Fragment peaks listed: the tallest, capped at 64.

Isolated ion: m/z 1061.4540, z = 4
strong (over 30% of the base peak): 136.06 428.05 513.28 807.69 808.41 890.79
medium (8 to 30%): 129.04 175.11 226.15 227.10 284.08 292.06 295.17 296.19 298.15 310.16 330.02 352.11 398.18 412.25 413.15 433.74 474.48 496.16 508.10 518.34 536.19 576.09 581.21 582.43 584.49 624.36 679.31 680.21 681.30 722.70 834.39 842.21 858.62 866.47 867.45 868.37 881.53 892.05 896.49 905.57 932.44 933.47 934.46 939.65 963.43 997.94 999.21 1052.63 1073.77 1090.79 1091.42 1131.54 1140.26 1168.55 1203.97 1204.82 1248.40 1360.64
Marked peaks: 175.11: y1 +R, 513.28: y4 +PLQ, 939.65: y15^2, 1140.26: y19^2, 1204.82: y20^2 +E, 496.16: b4, 932.44: b8, 866.47: y7-H3PO4, 1052.63: y9-H3PO4, 584.49: y10-H3PO4^2, 298.15: b3-NH3, 624.36: b6-H3PO4, 834.39: b8-H3PO4, 398.18: b4-H3PO4 or y3-H2O, 576.09: y9^2 or b5-NH3, 890.79: y14^2 or y15-H3PO4^2, 867.45: y7-H3PO4 isotope
Ranking:
  GKET[Phospho]PEPLVEEGPQS[Phospho]PEGESQPWLTDDADQRS[Phospho]PLQR: 0.98
Modifications: phosphorylation on T4, phosphorylation on S15 and phosphorylation on S32
Error: +0.0 ppm
Share of listed intensity explained: 27%
Cleavages seen: 7 of 35
Protein match: Capping protein-inhibiting regulator of actin dynamics (Cracd, Q5PR69)
Location: 479-514
Protein's organism: Mus musculus
Precursor neutral mass: 4241.787 Da
Order taken from the database: G1-T4, P5-L8, V9-P16, G18-Q21, P22-S32, P33-Q35

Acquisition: Derived from Mus musculus. The instrument used was Orbitrap Fusion Lumos. Fragment masses are of low resolution, good to about 0.5 m/z.